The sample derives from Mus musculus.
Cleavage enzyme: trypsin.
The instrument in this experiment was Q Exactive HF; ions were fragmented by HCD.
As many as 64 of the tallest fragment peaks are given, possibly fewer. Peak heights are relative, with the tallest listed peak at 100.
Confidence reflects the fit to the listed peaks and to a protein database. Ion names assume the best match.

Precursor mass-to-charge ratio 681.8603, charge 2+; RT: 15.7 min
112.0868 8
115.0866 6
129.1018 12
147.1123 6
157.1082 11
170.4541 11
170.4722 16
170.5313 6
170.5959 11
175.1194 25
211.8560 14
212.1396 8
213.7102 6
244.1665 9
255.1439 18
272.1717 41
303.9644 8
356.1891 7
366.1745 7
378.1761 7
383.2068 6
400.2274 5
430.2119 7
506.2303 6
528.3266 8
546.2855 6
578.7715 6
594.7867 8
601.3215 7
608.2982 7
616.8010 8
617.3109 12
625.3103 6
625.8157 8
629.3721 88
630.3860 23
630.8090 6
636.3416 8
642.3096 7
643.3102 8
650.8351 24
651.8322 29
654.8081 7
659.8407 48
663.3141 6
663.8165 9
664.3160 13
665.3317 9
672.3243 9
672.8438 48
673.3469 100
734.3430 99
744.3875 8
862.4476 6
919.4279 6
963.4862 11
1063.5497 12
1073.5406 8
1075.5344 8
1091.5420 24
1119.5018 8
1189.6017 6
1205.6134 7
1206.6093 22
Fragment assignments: -
Match: none found
Observed mass: 1361.706 Da